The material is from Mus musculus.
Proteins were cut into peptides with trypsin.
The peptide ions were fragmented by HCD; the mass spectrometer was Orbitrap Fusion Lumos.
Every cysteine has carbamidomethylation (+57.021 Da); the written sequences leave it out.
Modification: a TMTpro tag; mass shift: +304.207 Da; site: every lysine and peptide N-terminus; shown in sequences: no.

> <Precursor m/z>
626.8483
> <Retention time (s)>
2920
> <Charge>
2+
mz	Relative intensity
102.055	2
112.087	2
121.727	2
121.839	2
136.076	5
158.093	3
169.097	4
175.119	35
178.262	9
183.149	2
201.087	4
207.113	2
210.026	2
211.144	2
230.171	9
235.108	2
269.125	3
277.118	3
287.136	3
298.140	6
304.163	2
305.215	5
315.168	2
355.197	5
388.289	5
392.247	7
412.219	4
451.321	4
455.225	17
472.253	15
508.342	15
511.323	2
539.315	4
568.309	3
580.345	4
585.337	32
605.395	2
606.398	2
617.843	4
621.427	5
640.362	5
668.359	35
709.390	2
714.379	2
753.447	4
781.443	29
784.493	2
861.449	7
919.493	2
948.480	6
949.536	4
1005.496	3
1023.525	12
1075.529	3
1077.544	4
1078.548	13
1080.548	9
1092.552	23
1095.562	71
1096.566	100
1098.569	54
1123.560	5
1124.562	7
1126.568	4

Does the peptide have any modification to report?
Yes - deamidation on Q3.

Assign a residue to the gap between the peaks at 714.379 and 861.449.
The residue mass of phenylalanine (F) is 147.068, which matches the gap of 147.070.

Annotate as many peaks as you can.
175.12 (y1+) | 304.16 (y2+) | 472.25 (y4+) | 585.34 (y5+) | 714.38 (y6+) | 861.45 (y7+) | 392.25 (b1+) | 539.32 (b2+) | 668.36 (b3+) | 781.44 (b4+) | 949.54 (b6+) | 158.09 (y1-NH3+) | 287.14 (y2-NH3+) | 455.23 (y4-NH3+) | 568.31 (y5-NH3+) | 511.32 (a2+) | 640.36 (a3+) | 753.45 (a4+) | 617.84 (precursor-H2O++) | 298.14 (int. PAE) | 102.06 (imm(E)) | 112.09 (imm(R-NH3)) | 305.22 (cleaved tag)

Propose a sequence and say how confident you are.
* SFQ[+0.9840]LPAER, 99%

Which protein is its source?
Nidogen-1 (Nid1, P10493), residues 350 to 357.

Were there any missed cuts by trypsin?
The peptide contains none.